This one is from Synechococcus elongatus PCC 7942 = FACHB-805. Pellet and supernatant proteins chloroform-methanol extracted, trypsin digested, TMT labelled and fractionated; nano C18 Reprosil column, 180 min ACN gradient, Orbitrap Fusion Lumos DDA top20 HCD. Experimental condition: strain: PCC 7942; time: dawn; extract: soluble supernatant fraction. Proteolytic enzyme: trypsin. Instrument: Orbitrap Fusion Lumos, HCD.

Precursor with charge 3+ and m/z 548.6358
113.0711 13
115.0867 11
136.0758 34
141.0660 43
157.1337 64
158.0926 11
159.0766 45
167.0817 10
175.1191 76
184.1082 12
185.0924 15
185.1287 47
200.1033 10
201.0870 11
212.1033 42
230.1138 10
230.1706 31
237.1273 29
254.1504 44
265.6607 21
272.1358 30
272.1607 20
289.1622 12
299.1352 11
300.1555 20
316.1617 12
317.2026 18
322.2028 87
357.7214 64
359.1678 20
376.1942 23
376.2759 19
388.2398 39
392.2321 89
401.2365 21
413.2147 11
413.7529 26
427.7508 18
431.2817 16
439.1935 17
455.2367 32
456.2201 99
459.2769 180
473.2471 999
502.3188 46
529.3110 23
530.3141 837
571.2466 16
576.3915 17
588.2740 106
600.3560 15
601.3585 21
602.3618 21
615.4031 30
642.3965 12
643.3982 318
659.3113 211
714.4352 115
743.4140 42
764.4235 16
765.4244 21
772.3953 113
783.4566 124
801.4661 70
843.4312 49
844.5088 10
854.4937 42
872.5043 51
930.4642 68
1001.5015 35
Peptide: [TMT6plex]-SAAAIASALADPSNR (confidence 99%)
Modifications: a TMT 6/10/11-plex tag on the N-terminus | Chemical formula: C66[13C]4H119N20[15N]O24 | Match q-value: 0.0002 | Protein match: D-alanine--D-alanine ligase (ddl, Q31KL4) | Taxon: Synechococcus elongatus | Order not shown by the fragments: none
Peak assignments: y(4) (473.2471); b(4) (530.3141); b(5) (643.3982); y(6) (659.3113); b(3) (459.2769); b(7)-H2O (783.4566); b(6) (714.4352); y(7) (772.3953); y(5) (588.2740); y(4)-NH3 (456.2201); y(1) (175.1191); b(7) (801.4661); y(9) (930.4642); int AI-CO (157.1337); b(8) (872.5043); y(8) (843.4312); int AI (185.1287); a(4) (502.3188); int AS (159.0766); int IAS-H2O (254.1504); int AS-H2O (141.0660); b(8)-H2O (854.4937); int ASA-H2O (212.1033); b(2) (388.2398); y(10) (1001.5015); y(4)-H2O (455.2367); cleaved tag (230.1706); a(5) (615.4031); y(2)-NH3 (272.1358); y(4)++ (237.1273); y(3) (376.1942); int LAD (300.1555); y(3)-NH3 (359.1678); int IAS (272.1607); b(1) (317.2026); y(5)-NH3 (571.2466); a(3) (431.2817); int PS (185.0924); y(2) (289.1622); y(8)-H2O++ (413.2147); y(1)-NH3 (158.0926); int PSN (299.1352); int PS-H2O (167.0817); int ASA (230.1138); a(8) (844.5088)